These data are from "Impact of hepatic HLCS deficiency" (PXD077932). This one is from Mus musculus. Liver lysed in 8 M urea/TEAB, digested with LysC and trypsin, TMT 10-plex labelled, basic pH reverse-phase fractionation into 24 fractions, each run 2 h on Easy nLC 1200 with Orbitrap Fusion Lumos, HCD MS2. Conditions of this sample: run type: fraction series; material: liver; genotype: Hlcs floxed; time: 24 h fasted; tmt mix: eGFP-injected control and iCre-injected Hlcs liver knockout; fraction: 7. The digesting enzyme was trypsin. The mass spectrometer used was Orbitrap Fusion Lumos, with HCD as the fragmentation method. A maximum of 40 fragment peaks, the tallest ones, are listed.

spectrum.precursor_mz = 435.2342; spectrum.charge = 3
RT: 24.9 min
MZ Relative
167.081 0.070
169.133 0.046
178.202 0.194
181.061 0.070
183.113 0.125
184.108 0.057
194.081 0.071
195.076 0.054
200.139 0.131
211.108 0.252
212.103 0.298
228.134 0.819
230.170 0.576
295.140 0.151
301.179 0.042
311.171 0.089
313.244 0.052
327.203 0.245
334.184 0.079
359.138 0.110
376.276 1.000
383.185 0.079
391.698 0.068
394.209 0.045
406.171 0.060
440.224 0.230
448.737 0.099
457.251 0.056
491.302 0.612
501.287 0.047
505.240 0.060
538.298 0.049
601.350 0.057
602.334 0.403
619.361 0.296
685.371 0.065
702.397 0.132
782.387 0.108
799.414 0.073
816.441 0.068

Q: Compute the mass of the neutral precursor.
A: Evaluating 3 × (m/z − 1.00728) gives 1302.681 Da.

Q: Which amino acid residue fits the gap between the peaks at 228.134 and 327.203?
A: Measured gap 99.069 versus residue mass 99.068: a match to valine (V).

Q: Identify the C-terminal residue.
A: Lysine (K).

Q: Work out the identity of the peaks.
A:
m/z 184.108: int. PN-CO
m/z 200.139: a2
m/z 211.108: b2-NH3
m/z 212.103: int. PN
m/z 228.134: b2
m/z 230.170: intact tag
m/z 301.179: y3-H2O 2+
m/z 311.171: int. VPN
m/z 327.203: b3
m/z 359.138: int. PNM[Oxidation]
m/z 376.276: y1
m/z 491.302: y2
m/z 538.298: b5
m/z 601.350: y3-H2O
m/z 602.334: y3-NH3
m/z 619.361: y3
m/z 702.397: y4-CH4SO
m/z 816.441: y5-CH4SO

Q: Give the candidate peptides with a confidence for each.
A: VQVPNM[Oxidation]QDK[TMT6plex] (98%)

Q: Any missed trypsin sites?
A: There are none.

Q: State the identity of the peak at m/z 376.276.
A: The ion at m/z 376.276 is y1, corresponding to the last residue (K), charge 1+.

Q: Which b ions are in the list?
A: b2, b3 and b5.

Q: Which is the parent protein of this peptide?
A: Splicing factor 3A subunit 1 (Sf3a1, Q8K4Z5), residues 707 to 715.